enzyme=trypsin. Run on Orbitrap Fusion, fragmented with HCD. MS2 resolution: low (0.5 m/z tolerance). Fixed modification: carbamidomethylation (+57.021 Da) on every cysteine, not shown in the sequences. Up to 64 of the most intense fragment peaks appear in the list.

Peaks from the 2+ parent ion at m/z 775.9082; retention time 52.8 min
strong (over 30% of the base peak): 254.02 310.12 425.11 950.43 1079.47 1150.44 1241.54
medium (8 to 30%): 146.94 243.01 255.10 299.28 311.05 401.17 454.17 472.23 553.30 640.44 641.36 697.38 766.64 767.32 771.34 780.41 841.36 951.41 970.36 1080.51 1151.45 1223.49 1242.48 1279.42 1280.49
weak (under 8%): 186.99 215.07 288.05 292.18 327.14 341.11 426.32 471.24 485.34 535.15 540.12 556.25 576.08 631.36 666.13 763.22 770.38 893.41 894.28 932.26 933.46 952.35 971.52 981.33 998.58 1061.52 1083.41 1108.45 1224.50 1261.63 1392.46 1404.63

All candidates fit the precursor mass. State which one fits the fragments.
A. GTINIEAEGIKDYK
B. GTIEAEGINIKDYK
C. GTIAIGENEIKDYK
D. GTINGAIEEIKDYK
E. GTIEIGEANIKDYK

Candidate B.

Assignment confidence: almost certain, 99%
Fragment matches: 146.94 y1 | 254.02 b3-18 | 292.18 y2-18 | 310.12 y2 | 401.17 b4 | 425.11 y3 | 454.17 b5-18 | 472.23 b5 | 535.15 y4-18 | 540.12 y9^2+ | 553.30 y4 | 631.36 y11-18^2+ | 640.44 y11^2+ | 666.13 y5 | 763.22 y6-17 | 766.64 precursor-18^2+ | 771.34 b8 | 780.41 y6 | 893.41 y7 | 950.43 y8 | 951.41 y8 M+1 | 970.36 a10 | 981.33 b10-17 | 998.58 b10 | 1061.52 y9-18 | 1079.47 y9 | 1080.51 y9 M+1 | 1108.45 b11-18 | 1150.44 y10 | 1151.45 y10 M+1 | 1223.49 b12-18 | 1241.54 b12 | 1242.48 b12 M+1 | 1261.63 y11-18 | 1279.42 y11 | 1280.49 y11 M+1 | 1392.46 y12 | 1404.63 b13